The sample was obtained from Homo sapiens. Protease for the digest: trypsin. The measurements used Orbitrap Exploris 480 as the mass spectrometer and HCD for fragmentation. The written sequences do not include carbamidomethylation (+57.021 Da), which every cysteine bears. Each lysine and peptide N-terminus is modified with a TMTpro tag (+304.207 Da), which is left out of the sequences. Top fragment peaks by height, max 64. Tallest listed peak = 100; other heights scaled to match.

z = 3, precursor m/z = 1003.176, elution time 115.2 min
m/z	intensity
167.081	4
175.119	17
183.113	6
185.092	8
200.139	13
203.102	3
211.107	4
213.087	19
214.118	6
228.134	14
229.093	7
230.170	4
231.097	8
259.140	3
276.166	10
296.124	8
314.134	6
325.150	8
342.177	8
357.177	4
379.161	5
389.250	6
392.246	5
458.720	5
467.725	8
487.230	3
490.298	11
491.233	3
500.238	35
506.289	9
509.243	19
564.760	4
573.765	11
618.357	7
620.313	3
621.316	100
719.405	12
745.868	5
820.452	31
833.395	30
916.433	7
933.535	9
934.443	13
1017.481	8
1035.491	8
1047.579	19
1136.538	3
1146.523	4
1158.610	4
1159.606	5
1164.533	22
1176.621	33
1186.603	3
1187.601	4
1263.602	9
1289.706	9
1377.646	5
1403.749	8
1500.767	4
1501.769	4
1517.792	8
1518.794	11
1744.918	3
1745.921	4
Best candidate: SNDPDTTEVNLNNIENITTQTLTR
Estimated probability: 99%
Mods: only the fixed ones
Formula: C118[13C]7H208N34[15N]2O49
Matched intensity: 80%
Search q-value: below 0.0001
Taxon: Homo sapiens
Residues the ladder does not order: P4-D5
Annotated peaks: b3 at 621.316, y10 at 1176.621, y7 at 820.452, b5 at 833.395, b8 at 1164.533, y9 at 1047.579, internal DP at 213.087, y1 at 175.119, internal NL at 228.134, b6 at 934.443, internal NL-CO at 200.139, y6 at 719.405, y4 at 490.298, y13 isotope at 1518.794, y2 at 276.166, y11 at 1289.706, b9 at 1263.602, b2 at 506.289, y8 at 933.535, y13 at 1517.792, b7-H2O at 1017.481, b7 at 1035.491, internal PDT-H2O at 296.124, internal DP-CO at 185.092, y12 at 1403.749, internal TE at 231.097, internal NLN at 342.177, internal NN at 229.093, y5 at 618.357, b6-H2O at 916.433, y3 at 389.250, internal PDT at 314.134, internal VN at 214.118, b10 at 1377.646, y10-H2O isotope at 1159.606, b1 at 392.246, y10-H2O at 1158.610, b8-H2O at 1146.523, y15 isotope at 1745.921, internal NIE at 357.177, y13-NH3 isotope at 1501.769, y13-NH3 at 1500.767, y2-NH3 at 259.140, internal TT at 203.102, a8 at 1136.538, y15 at 1744.918